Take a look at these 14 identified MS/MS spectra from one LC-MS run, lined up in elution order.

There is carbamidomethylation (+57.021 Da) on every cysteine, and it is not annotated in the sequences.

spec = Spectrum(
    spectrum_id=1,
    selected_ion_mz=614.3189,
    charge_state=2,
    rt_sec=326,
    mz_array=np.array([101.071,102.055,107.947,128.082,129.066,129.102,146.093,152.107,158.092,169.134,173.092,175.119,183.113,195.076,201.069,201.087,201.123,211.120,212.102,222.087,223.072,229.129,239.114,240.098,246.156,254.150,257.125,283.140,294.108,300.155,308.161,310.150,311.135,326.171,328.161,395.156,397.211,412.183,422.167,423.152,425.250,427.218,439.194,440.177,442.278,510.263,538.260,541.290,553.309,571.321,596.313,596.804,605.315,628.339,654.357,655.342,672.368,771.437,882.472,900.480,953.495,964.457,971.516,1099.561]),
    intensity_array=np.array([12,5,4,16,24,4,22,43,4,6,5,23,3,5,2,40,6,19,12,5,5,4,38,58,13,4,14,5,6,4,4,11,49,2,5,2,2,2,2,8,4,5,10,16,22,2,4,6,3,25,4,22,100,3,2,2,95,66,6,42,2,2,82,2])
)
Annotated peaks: {"y1 +R": 175.12, "y2 +A": 246.16, "y3 +K[Crotonyl]": 442.28, "y4 +E": 571.32, "y5 +T": 672.37, "y6 +V": 771.44, "y7 +E": 900.48, "y8 +A": 971.52, "b2 +QQ": 257.13, "b3 +A": 328.16, "y1-NH3": 158.09, "y3-NH3": 425.25, "y4-H2O": 553.31, "y5-H2O": 654.36, "y5-NH3": 655.34, "y7-H2O": 882.47, "y9-H2O(2+)": 541.29, "b2-H2O": 239.11, "b2-NH3": 240.10, "b3-H2O": 310.15, "b3-NH3": 311.14, "b4-H2O": 439.19, "b4-NH3": 440.18, "b5-H2O": 538.26, "a1": 101.07, "a2": 229.13, "precursor-H2O(2+)": 605.32, "int. AE-CO": 173.09, "int. VT-H2O": 183.11, "int. AE": 201.09, "int. VT": 201.12, "int. AEV": 300.16, "int. EK[Crotonyl]-H2O": 308.16, "int. EK[Crotonyl]": 326.17, "int. EK[Crotonyl]A": 397.21, "int. TEK[Crotonyl]": 427.22, "Imm-E": 102.06}
Proposed peptides: {"QQAEVTEK[Crotonyl]AR": 0.99}
Mods: crotonylation on K8; Calculated mass: 1226.6255 Da; Order taken from the database: none

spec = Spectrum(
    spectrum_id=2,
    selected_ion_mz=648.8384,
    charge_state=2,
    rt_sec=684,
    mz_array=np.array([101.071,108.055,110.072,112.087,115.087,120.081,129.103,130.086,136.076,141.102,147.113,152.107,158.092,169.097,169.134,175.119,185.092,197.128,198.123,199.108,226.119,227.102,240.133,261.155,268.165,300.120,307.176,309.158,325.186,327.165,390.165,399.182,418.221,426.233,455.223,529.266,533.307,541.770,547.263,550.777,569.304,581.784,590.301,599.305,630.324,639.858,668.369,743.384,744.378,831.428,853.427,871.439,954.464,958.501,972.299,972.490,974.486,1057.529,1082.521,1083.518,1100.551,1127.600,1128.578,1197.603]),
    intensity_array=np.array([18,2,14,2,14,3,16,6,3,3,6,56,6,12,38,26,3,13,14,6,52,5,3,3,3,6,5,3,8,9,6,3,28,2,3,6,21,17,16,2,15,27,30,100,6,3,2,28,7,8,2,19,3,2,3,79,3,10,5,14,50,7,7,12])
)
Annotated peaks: {"y1 +R": 175.12, "y3 +GW": 418.22, "y4 +E": 547.26, "y5 +K[Crotonyl]": 743.38, "y6 +Q": 871.44, "y7 +T": 972.49, "y8 +Q": 1100.55, "y8(2+)": 550.78, "y9 +P": 1197.60, "y9(2+)": 599.31, "b2 +VP": 197.13, "b3 +Q": 325.19, "b4 +T": 426.23, "y1-NH3": 158.09, "y6-H2O": 853.43, "y8-NH3": 1083.52, "y8-H2O(2+)": 541.77, "y9-H2O(2+)": 590.30, "b3-H2O": 307.18, "a2": 169.13, "int. PQ-CO": 198.12, "int. PQ": 226.12, "int. PQT-H2O": 309.16, "int. PQT": 327.17, "int. PQTQ": 455.22, "Imm-Q": 101.07, "Imm-R-NH3": 112.09}
Proposed peptides: {"VPQTQK[Crotonyl]EGWR": 0.99}
Mods: crotonylation on K6; Calculated mass: 1295.6622 Da; Order taken from the database: G8-W9

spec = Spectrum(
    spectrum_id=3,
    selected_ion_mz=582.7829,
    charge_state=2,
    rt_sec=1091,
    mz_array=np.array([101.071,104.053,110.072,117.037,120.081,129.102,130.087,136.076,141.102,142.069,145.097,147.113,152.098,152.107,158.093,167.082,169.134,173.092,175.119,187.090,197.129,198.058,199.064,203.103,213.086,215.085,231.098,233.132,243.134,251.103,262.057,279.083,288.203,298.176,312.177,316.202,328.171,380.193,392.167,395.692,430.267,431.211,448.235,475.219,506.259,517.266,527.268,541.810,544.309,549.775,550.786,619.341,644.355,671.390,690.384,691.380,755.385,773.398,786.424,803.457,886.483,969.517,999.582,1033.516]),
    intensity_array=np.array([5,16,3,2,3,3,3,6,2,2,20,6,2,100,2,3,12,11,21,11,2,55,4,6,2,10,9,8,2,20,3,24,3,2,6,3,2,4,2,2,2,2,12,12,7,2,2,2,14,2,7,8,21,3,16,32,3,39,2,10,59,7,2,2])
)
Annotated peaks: {"y1 +R": 175.12, "y2 +I": 288.20, "y3 +C": 448.24, "y4 +K[Crotonyl]": 644.36, "y5 +E": 773.40, "y6 +I": 886.48, "y7 +M[Oxidation]": 1033.52, "y7(2+)": 517.27, "b2 +MM[Oxidation]": 279.08, "b3 +I": 392.17, "y1-NH3": 158.09, "y3-NH3": 431.21, "y5-H2O": 755.39, "y7-CH4SO": 969.52, "b2-CH4SO": 215.09, "b3-CH4SO": 328.17, "precursor-CH4SO(2+)": 550.79, "Imm-M": 104.05}
Proposed peptides: {"MM[Oxidation]IEK[Crotonyl]CIR": 0.95}
Mods: oxidation on M2 and crotonylation on K5; Calculated mass: 1163.5501 Da; Order taken from the database: none

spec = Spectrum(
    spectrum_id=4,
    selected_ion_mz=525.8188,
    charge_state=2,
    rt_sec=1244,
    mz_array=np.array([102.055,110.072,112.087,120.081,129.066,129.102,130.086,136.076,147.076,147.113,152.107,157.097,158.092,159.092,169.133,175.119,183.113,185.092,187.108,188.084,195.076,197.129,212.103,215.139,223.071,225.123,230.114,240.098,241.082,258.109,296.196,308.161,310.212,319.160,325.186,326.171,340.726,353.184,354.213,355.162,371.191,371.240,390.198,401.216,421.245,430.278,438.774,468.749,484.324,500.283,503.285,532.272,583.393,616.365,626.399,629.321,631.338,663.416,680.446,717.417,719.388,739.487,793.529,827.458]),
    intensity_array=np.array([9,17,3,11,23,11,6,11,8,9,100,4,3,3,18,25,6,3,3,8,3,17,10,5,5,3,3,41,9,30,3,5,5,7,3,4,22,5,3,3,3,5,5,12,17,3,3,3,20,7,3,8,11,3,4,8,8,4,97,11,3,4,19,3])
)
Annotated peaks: {"y1 +R": 175.12, "y2 +K[Crotonyl]": 371.24, "y3 +L": 484.32, "y4 +V": 583.39, "y5 +P": 680.45, "y5(2+)": 340.73, "y6 +L": 793.53, "b2 +EQ": 258.11, "b3 +L": 371.19, "y1-NH3": 158.09, "y2-NH3": 354.21, "y5-NH3": 663.42, "b2-H2O": 240.10, "b2-NH3": 241.08, "b3-H2O": 353.18, "a1": 102.06, "a2": 230.11, "int. PV-CO": 169.13, "int. PV": 197.13, "int. LK[Crotonyl]": 310.21, "Imm-R-NH3": 112.09}
Proposed peptides: {"EQLPVLK[Crotonyl]R": 0.99}
Mods: crotonylation on K7; Calculated mass: 1049.6233 Da; Order taken from the database: E1-Q2

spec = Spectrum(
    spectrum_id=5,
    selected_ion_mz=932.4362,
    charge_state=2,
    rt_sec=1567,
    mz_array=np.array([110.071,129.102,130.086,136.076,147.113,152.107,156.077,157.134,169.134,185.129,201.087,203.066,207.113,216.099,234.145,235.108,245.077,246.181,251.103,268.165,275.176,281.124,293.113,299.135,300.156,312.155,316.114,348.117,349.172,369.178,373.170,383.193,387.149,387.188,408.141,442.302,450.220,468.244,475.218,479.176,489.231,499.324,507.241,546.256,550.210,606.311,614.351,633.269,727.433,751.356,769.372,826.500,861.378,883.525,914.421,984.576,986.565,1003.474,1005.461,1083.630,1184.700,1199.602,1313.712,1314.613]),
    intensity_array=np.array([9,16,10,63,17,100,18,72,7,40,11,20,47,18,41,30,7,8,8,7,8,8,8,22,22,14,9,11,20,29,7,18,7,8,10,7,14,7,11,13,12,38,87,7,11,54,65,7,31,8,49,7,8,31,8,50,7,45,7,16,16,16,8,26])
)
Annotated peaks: {"y1 +K": 147.11, "y2 +S": 234.15, "y3 +D": 349.17, "y4 +T": 450.22, "y5 +G": 507.24, "y6 +V": 606.31, "y7 +Y": 769.37, "y9 +AY": 1003.47, "y10 +K[Crotonyl]": 1199.60, "y11 +D": 1314.61, "b2 +AL": 185.13, "b3 +D": 300.16, "b4 +S": 387.19, "y1-H2O": 129.10, "y1-NH3": 130.09, "y5-H2O": 489.23, "y7-H2O": 751.36, "b4-H2O": 369.18, "b8-H2O": 914.42, "a2": 157.13, "int. DS": 203.07, "int. AY-CO": 207.11, "int. AY": 235.11, "int. SY": 251.10, "int. K[Crotonyl]A": 268.17, "int. DK[Crotonyl]": 312.16, "int. VGTD": 373.17, "int. DK[Crotonyl]A": 383.19, "int. YDK[Crotonyl]": 475.22, "int. YDK[Crotonyl]A": 546.26, "Imm-Y": 136.08}
Proposed peptides: {"ALDSYDK[Crotonyl]AYYVGTDSK": 0.99}
Mods: crotonylation on K7; Calculated mass: 1862.8574 Da; Order taken from the database: A1-L2, A8-Y9

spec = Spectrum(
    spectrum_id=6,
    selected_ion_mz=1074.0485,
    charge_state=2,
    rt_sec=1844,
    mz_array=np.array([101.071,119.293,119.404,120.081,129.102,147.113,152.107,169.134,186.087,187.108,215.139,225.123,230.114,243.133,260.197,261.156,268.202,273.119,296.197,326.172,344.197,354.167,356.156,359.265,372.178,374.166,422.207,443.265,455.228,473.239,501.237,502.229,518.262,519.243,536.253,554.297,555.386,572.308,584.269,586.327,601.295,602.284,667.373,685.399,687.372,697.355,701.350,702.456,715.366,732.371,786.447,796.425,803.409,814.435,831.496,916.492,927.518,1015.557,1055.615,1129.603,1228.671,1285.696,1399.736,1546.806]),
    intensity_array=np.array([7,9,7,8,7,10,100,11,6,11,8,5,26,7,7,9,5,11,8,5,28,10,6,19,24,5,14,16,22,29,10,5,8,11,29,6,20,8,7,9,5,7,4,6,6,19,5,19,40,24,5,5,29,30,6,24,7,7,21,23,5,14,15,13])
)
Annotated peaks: {"y1 +K": 147.11, "y4 +GSM": 422.21, "y5 +N": 536.25, "y6 +K[Crotonyl]": 732.37, "y7 +A": 803.41, "y8 +L": 916.49, "y9 +V": 1015.56, "y10 +N": 1129.60, "y11 +V": 1228.67, "y12 +G": 1285.70, "y13 +N": 1399.74, "y14 +F": 1546.81, "b2 +VS": 187.11, "b5 +GQT": 473.24, "b6 +Q": 601.30, "y1-H2O": 129.10, "b5-H2O": 455.23, "b6-NH3": 584.27, "int. SGQ": 273.12, "int. SGQT": 374.17, "Imm-Q": 101.07, "Imm-F": 120.08}
Proposed peptides: {"VSGQTQFNGVNVLAK[Crotonyl]NGSMK": 0.99}
Mods: crotonylation on K15; Calculated mass: 2146.0841 Da; Order taken from the database: V1-S2, G3-T5, G17-M19

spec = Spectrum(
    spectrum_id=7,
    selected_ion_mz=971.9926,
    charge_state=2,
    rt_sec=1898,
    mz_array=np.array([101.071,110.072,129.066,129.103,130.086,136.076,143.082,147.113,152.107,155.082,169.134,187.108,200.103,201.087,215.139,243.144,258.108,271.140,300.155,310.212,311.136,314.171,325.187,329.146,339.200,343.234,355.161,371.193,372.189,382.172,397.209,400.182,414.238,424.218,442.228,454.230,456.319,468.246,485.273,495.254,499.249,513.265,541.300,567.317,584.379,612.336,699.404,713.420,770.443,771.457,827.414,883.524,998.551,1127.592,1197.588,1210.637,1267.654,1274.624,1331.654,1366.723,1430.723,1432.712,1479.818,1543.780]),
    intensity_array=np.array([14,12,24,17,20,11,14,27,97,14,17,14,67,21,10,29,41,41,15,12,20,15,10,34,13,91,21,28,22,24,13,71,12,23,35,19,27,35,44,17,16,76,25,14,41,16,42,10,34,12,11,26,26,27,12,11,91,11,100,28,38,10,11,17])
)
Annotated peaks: {"y1 +K": 147.11, "y2 +K[Crotonyl]": 343.23, "y3 +I": 456.32, "y4 +Q": 584.38, "y5 +D": 699.40, "y6 +A": 770.44, "y7 +L": 883.52, "y8 +D": 998.55, "y9 +E": 1127.59, "y10 +M[Oxidation]": 1274.62, "y11 +G": 1331.65, "y12 +V": 1430.72, "b2 +AA": 143.08, "b3 +G": 200.10, "b4 +A": 271.14, "b5 +E": 400.18, "b6 +L": 513.27, "b7 +V": 612.34, "y1-H2O": 129.10, "y1-NH3": 130.09, "y10-CH4SO": 1210.64, "y11-CH4SO": 1267.65, "y12-CH4SO": 1366.72, "b5-H2O": 382.17, "b6-H2O": 495.25, "a4": 243.14, "a5": 372.19, "a6": 485.27, "int. AG": 129.07, "int. AE": 201.09, "int. GAE": 258.11, "int. DLA": 300.16, "int. IK[Crotonyl]": 310.21, "int. AEL": 314.17, "int. AGAE": 329.15, "int. GAEL": 371.19, "Imm-Q": 101.07}
Proposed peptides: {"AAGAELVGM[Oxidation]EDLADQIK[Crotonyl]K": 0.99}
Mods: oxidation on M9 and crotonylation on K17; Calculated mass: 1941.9717 Da; Order taken from the database: none

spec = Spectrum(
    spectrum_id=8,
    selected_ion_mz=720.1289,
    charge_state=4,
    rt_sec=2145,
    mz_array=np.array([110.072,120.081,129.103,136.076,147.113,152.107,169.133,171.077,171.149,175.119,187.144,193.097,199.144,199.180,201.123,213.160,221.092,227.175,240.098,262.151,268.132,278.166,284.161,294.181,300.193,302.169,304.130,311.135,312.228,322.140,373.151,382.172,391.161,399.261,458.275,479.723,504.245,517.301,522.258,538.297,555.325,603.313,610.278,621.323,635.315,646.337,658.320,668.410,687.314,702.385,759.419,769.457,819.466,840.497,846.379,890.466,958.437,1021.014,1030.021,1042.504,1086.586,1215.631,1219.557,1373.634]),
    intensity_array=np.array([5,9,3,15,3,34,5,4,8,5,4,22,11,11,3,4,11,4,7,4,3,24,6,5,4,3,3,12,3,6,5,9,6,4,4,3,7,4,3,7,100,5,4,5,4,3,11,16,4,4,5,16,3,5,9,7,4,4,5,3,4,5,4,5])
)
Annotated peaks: {"y1 +R": 175.12, "y2 +S": 262.15, "y3 +K[Crotonyl]": 458.28, "y4 +P": 555.33, "y4(2+)": 278.17, "y5 +L": 668.41, "y6 +T": 769.46, "y7 +A": 840.50, "y18(2+)": 1030.02, "b2 +GY": 221.09, "b3 +T": 322.14, "b5 +SL": 522.26, "b6 +V": 621.32, "b8 +VV": 819.47, "y4-NH3": 538.30, "y18-H2O(2+)": 1021.01, "b3-H2O": 304.13, "b4-H2O": 391.16, "b5-H2O": 504.25, "b6-H2O": 603.31, "b7-H2O": 702.39, "a2": 193.10, "int. VV-CO": 171.15, "int. VV": 199.14, "int. SL": 201.12, "int. LV": 213.16, "int. K[Crotonyl]S": 284.16, "int. PK[Crotonyl]": 294.18, "int. SLV": 300.19, "int. TSL": 302.17, "int. LVV": 312.23, "int. SLVV": 399.26, "Imm-H": 110.07, "Imm-F": 120.08, "Imm-Y": 136.08}
Proposed peptides: {"GYTSLVVVPVGHHSVEDFNATLPK[Crotonyl]SR": 0.90}
Mods: crotonylation on K24; Calculated mass: 2876.4821 Da; Order taken from the database: G1-Y2, S4-L5, P9-N19

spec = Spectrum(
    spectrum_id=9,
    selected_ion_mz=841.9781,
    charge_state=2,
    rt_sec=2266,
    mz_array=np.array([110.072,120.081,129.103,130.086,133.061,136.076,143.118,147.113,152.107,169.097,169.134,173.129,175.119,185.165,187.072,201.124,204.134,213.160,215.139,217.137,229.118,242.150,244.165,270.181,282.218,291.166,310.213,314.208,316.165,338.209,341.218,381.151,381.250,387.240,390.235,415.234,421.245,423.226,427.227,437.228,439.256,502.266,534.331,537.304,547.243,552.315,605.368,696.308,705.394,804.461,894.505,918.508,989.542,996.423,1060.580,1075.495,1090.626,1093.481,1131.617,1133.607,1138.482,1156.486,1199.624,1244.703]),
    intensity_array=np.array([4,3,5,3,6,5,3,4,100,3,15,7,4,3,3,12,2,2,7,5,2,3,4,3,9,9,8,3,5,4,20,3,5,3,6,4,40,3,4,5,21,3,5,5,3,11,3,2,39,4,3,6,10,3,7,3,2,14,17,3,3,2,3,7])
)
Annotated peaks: {"y1 +K": 147.11, "y2 +G": 204.13, "y3 +S": 291.17, "y4 +V": 390.24, "y5 +F": 537.30, "y7 +PA": 705.39, "y8 +V": 804.46, "y9 +N": 918.51, "y10 +A": 989.54, "y11 +A": 1060.58, "y12 +A": 1131.62, "y13 +I": 1244.70, "b3 +EIK[Crotonyl]": 439.26, "y1-H2O": 129.10, "y1-NH3": 130.09, "b3-H2O": 421.25, "b4-H2O": 534.33, "b5-H2O": 605.37, "a2": 215.14, "int. PAF": 316.17, "int. K[Crotonyl]IA": 381.25, "int. VPAF": 415.23, "int. PAFVS": 502.27, "Imm-F": 120.08}
Proposed peptides: {"EIK[Crotonyl]IAAANVPAFVSGK": 0.99}
Mods: crotonylation on K3; Calculated mass: 1681.9403 Da; Order taken from the database: E1-K3, P10-A11

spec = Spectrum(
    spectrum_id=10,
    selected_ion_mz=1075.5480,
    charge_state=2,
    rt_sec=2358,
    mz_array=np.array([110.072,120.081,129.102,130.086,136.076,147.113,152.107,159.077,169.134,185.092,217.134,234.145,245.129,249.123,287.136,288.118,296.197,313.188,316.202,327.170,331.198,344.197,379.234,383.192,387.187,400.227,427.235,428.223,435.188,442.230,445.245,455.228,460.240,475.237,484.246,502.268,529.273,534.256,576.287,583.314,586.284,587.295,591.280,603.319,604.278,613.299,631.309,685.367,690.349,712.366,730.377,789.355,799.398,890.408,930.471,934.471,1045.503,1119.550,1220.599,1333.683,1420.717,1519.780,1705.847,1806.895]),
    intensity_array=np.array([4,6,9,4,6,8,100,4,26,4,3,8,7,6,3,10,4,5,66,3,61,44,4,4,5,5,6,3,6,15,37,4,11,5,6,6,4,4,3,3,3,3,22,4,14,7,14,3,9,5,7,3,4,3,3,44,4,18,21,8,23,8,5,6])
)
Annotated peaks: {"y1 +K": 147.11, "y2 +S": 234.15, "y3 +P": 331.20, "y4 +E": 460.24, "y5 +M": 591.28, "y6 +V": 690.35, "y8 +PF": 934.47, "y10 +GQ": 1119.55, "y11 +T": 1220.60, "y12 +L": 1333.68, "y13 +S": 1420.72, "y14 +V": 1519.78, "y16 +GE": 1705.85, "y17 +T": 1806.90, "b2 +K[Crotonyl]F": 344.20, "b3 +T": 445.25, "b4 +G": 502.27, "b5 +E": 631.31, "b6 +V": 730.38, "y1-H2O": 129.10, "y1-NH3": 130.09, "y3-H2O": 313.19, "y4-H2O": 442.23, "y9-NH3": 1045.50, "b2-NH3": 327.17, "b3-H2O": 427.24, "b5-H2O": 613.30, "b6-H2O": 712.37, "b7-H2O": 799.40, "a1": 169.13, "a2": 316.20, "int. TG": 159.08, "int. PS": 185.09, "int. PF-CO": 217.13, "int. PF": 245.13, "int. FT": 249.12, "int. TGQ": 287.14, "int. TGE": 288.12, "int. TGEV": 387.19, "int. FTGE": 435.19, "int. PFVM": 475.24, "int. PFVME": 604.28, "Imm-F": 120.08}
Proposed peptides: {"K[Crotonyl]FTGEVSLTGQPFVMEPSK": 0.99}
Mods: crotonylation on K1; Calculated mass: 2149.0765 Da; Order taken from the database: K1-F2, G10-Q11, P12-F13

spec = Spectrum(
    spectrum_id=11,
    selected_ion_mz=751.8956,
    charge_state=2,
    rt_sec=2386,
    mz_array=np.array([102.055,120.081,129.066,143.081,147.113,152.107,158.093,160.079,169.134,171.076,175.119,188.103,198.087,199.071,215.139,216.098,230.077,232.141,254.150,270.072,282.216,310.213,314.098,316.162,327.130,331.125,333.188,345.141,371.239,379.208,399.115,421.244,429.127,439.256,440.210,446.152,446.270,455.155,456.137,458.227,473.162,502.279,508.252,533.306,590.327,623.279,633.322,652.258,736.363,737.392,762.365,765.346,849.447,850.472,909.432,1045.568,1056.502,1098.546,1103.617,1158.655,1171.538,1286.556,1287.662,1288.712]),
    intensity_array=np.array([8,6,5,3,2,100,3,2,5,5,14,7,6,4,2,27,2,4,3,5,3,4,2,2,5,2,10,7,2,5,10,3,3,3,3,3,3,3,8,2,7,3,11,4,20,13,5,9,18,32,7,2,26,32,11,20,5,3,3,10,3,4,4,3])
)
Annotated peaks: {"y1 +R": 175.12, "y2 +G": 232.14, "y3 +F": 379.21, "y4 +E": 508.25, "y5 +D": 623.28, "y6 +I": 736.36, "y7 +L": 849.45, "y8 +K[Crotonyl]": 1045.57, "y9 +L": 1158.66, "b2 +NT": 216.10, "b3 +E": 345.14, "b4 +L": 458.23, "y1-NH3": 158.09, "b2-H2O": 198.09, "b2-NH3": 199.07, "b3-H2O": 327.13, "b4-H2O": 440.21, "a2": 188.10, "int. ELK[Crotonyl]-H2O": 421.24, "int. ELK[Crotonyl]": 439.26, "Imm-E": 102.06, "Imm-F": 120.08}
Proposed peptides: {"NTELK[Crotonyl]LIDEFGR": 0.99}
Mods: crotonylation on K5; Calculated mass: 1501.7777 Da; Order taken from the database: N1-T2

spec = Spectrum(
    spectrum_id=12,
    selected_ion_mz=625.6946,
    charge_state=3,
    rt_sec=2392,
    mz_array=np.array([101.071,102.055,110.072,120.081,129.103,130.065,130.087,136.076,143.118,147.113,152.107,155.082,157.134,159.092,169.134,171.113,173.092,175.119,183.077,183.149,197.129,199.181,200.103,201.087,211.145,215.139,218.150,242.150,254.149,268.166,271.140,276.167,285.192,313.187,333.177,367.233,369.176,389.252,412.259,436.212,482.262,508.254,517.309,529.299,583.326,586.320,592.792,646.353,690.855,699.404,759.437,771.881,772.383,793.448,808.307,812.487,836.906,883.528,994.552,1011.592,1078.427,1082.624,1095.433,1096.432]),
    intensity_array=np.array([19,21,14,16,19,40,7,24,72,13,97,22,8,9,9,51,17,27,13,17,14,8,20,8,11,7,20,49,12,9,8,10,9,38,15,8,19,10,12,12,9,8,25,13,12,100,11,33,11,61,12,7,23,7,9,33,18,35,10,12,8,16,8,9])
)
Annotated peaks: {"y1 +K": 147.11, "y2 +A": 218.15, "y3 +D": 333.18, "y4 +K[Crotonyl]": 529.30, "y5 +G": 586.32, "y6 +I": 699.40, "y7 +L": 812.49, "y8 +A": 883.53, "y9 +Q": 1011.59, "y10 +A": 1082.62, "b2 +AV": 171.11, "b3 +A": 242.15, "b4 +A": 313.19, "b5 +V": 412.26, "b7 +NG": 583.33, "b9 +PI": 793.45, "y1-H2O": 129.10, "y1-NH3": 130.09, "y9-NH3": 994.55, "a2": 143.12, "a4": 285.19, "int. GP": 155.08, "int. PI-CO": 183.15, "int. AQ": 200.10, "int. PI": 211.15, "int. GK[Crotonyl]": 254.15, "int. GPI": 268.17, "int. VNG": 271.14, "int. IGK[Crotonyl]": 367.23, "int. GK[Crotonyl]D": 369.18, "int. IGK[Crotonyl]D": 482.26, "Imm-Q": 101.07}
Proposed peptides: {"AVAAVNGPIAQALIGK[Crotonyl]DAK": 0.99}
Mods: crotonylation on K16; Calculated mass: 1874.0625 Da; Order taken from the database: A1-V2, N6-G7, P8-I9

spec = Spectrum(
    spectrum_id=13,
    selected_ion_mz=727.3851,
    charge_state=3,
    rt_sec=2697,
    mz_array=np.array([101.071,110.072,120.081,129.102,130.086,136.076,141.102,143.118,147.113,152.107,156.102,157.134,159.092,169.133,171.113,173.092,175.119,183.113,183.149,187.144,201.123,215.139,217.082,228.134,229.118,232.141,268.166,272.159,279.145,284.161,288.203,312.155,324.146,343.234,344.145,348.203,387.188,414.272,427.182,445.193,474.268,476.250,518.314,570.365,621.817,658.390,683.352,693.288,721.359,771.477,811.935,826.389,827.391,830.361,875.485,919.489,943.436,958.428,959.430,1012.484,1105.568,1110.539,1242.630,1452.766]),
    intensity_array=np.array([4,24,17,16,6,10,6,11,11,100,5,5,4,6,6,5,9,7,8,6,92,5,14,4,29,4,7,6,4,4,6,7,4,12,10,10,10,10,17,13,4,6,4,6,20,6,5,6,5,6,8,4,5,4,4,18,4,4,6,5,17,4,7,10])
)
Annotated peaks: {"y1 +K": 147.11, "y2 +K[Crotonyl]": 343.23, "y3 +A": 414.27, "y5 +GV": 570.37, "y8 +GYE": 919.49, "y9 +W": 1105.57, "y10 +H": 1242.63, "y10(2+)": 621.82, "y12 +PI": 1452.77, "y14(2+) +GI": 811.94, "b2 +DI": 229.12, "b3 +D": 344.15, "b4 +T": 445.19, "y1-H2O": 129.10, "y1-NH3": 130.09, "b4-H2O": 427.18, "a2": 201.12, "int. IG-CO": 143.12, "int. IG": 171.11, "int. TI-CO": 187.14, "int. TI": 215.14, "int. DT": 217.08, "int. GVA": 228.13, "int. AK[Crotonyl]": 268.17, "int. TIG": 272.16, "int. HW": 324.15, "int. PIH": 348.20, "int. DTIG": 387.19, "Imm-H": 110.07, "Imm-Y": 136.08, "Imm-W": 159.09}
Proposed peptides: {"DIDTIGIPIHWGYEGVAK[Crotonyl]K": 0.99}
Mods: crotonylation on K18; Calculated mass: 2179.1314 Da; Order taken from the database: D1-I2, G6-I7, P8-I9, G12-E14, G15-V16

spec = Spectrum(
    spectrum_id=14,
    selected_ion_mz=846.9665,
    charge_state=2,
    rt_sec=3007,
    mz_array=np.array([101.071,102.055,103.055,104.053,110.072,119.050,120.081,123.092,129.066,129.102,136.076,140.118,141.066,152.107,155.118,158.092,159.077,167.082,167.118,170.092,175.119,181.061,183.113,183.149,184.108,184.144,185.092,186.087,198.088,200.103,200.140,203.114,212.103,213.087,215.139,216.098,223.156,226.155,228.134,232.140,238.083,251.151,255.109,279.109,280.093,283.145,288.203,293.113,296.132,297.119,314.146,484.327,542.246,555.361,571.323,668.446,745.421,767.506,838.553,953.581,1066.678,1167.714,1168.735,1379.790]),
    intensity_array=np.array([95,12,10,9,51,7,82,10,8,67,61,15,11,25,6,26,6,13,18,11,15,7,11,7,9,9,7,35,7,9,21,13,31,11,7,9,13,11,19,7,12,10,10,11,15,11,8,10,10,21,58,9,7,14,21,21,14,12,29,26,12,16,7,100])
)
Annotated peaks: {"y1 +R": 175.12, "y2 +L": 288.20, "y3 +K[Crotonyl]": 484.33, "y4 +A": 555.36, "y5 +L": 668.45, "y7 +AV": 838.55, "y8 +D": 953.58, "y10 +TL": 1167.71, "y12 +PD": 1379.79, "b2 +NA": 186.09, "b3 +Q": 314.15, "y13-H2O(2+)": 745.42, "b3-H2O": 296.13, "b3-NH3": 297.12, "a2": 158.09, "int. PDTLD": 542.25, "Imm-Q": 101.07}
Proposed peptides: {"NAQPDTLDAVLAK[Crotonyl]LR": 0.99}
Mods: crotonylation on K13; Calculated mass: 1691.9206 Da; Order taken from the database: N1-A2, P4-D5, T6-L7, A9-V10

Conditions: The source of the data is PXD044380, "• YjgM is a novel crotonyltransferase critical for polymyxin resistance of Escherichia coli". The biological source of the sample is Escherichia coli. The proteins had been digested by trypsin. The instrument was Q Exactive, and the fragmentation method was HCD.